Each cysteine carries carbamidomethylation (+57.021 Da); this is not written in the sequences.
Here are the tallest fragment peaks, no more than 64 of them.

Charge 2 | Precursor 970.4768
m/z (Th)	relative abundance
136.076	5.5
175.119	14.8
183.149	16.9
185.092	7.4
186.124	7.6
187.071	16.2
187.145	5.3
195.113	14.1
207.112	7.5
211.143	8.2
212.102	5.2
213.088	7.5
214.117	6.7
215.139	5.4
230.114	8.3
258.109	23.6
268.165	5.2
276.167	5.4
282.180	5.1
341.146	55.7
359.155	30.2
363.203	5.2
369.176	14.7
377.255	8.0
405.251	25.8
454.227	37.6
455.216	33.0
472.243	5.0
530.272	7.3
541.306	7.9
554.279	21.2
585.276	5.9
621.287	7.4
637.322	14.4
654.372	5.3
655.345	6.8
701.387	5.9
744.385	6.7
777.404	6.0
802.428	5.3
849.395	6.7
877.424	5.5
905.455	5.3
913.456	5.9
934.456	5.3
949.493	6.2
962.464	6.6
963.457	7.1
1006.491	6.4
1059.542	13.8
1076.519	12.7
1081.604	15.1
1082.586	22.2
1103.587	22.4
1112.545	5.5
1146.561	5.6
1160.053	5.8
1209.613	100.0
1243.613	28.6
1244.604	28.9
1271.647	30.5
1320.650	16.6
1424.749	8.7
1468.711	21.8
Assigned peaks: 701.387 -> y7 | 802.428 -> y8 | 949.493 -> y9 | 1112.545 -> y10 | 1209.613 -> y11 | 1468.711 -> y13 | 187.071 -> b2 | 258.109 -> b3 | 359.155 -> b4 | 472.243 -> b5 | 1320.650 -> y12-NH3 | 341.146 -> b4-H2O | 454.227 -> b5-H2O | 585.276 -> b6-H2O | 230.114 -> a3 | 136.076 -> imm. Y
Rank 1: DAATIMQPYFTSN(-17.03)GLVTK
Confidence in the match: 0.65
Measured neutral mass: 1938.939 Da

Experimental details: The study's record names Homo sapiens and Mus musculus. Sample conditions: strain: hiPSC-derived induced neurons; material: induced neurons; time: 3 weeks; extract: postsynaptic density fraction. Proteolysis was carried out with trypsin. Instrument: Q Exactive (fragmentation by HCD).